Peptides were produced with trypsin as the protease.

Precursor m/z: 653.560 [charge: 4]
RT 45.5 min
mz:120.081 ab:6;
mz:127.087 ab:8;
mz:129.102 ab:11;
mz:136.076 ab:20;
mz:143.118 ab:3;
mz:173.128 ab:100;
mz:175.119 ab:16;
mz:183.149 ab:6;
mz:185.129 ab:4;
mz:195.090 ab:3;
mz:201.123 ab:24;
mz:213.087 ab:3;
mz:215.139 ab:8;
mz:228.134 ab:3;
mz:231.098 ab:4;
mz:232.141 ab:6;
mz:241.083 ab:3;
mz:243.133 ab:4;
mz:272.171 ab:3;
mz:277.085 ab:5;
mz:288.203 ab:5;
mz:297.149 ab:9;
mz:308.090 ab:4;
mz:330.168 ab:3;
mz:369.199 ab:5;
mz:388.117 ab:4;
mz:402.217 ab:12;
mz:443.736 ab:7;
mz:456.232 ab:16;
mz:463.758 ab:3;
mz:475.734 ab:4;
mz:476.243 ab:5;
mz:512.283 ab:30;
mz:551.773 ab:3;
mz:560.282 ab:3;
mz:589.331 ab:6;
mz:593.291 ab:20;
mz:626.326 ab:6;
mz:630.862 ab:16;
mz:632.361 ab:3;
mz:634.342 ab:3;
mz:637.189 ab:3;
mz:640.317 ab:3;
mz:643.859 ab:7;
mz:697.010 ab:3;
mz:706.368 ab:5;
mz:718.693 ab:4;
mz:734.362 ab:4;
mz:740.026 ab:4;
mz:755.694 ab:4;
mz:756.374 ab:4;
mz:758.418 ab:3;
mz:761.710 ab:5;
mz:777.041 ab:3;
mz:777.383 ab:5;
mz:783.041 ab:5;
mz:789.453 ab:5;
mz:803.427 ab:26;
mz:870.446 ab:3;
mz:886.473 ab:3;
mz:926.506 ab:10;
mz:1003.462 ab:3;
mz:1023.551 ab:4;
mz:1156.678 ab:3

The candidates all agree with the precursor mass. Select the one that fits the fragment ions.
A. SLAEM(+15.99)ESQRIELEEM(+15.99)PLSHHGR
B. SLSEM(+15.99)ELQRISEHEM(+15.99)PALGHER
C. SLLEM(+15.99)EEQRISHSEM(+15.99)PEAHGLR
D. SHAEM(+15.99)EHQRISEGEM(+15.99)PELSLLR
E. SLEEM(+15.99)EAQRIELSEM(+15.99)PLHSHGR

E, SLEEM(+15.99)EAQRIELSEM(+15.99)PLHSHGR.

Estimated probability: 99%
Explained peaks:
ion	m/z
a2	173.13
y1	175.12
b2	201.12
int. LE-CO	215.14
y2	232.14
int. LE	243.13
int. EM(+15.99)	277.09
y5 2+	297.15
b3	330.17
y3	369.20
y7 2+	402.22
y8-CH4SO 2+	443.74
y4	456.23
y8 2+	475.73
y5	593.29
y16 3+	626.33
y11 2+	640.32
y6	706.37
y7	803.43